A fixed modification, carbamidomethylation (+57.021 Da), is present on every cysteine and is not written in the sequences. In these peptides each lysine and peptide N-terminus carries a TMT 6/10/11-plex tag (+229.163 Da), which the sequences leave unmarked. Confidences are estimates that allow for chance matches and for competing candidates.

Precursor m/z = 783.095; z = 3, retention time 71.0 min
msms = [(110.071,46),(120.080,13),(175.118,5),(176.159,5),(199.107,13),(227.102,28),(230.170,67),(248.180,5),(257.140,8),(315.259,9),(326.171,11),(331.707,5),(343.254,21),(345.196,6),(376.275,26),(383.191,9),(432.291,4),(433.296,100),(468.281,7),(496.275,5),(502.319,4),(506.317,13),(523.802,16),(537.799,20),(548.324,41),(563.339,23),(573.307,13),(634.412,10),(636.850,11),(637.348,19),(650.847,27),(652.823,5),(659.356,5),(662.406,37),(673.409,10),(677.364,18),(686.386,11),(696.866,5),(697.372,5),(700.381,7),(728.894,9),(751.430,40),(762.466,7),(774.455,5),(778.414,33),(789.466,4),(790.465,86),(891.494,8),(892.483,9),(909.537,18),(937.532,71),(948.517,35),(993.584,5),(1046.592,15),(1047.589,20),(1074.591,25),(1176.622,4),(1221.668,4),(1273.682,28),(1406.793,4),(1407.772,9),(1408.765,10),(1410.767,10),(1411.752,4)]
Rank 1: LYGVQFHPEVGLTEN[Deamidated]GK
Assignment confidence: confident, 99%
Monoisotopic mass: 2346.2625 Da; Matched intensity: 81%; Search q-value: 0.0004; Measured neutral mass: 2346.263 Da
Peaks accounted for: 110.071 is imm. H | 120.080 is imm. F | 199.107 is internal-PE-CO | 227.102 is internal-PE | 230.170 is whole tag | 315.259 is a1 | 326.171 is internal-PEV | 343.254 is b1 | 376.275 is y1 | 383.191 is internal-PEVG | 433.296 is y2 | 496.275 is internal-PEVGL | 506.317 is b2 | 537.799 is b7^2+ | 548.324 is y3 | 563.339 is b3 | 634.412 is a4 | 637.348 is y10^2+ | 650.847 is b9^2+ | 659.356 is y4-H2O | 662.406 is b4 | 677.364 is y4 | 696.866 is y11-H2O^2+ | 697.372 is y11-H2O^2+ 13C | 700.381 is b10^2+ | 728.894 is b11^2+ | 762.466 is a5 | 778.414 is y5 | 790.465 is b5 | 891.494 is y6 | 909.537 is a6 | 937.532 is b6 | 948.517 is y7 | 1046.592 is a7 | 1047.589 is y8 | 1074.591 is b7 | 1176.622 is y9 | 1273.682 is y10

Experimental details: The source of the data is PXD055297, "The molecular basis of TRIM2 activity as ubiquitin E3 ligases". Species listed for the study: Homo sapiens and Mus musculus. Experimental condition: method: TMT isobaric labelling, high pH reversed-phase fractionation, nanoLC-MS/MS DDA; fraction: fraction 3. Protease: trypsin. Note that fragmentation was by HCD.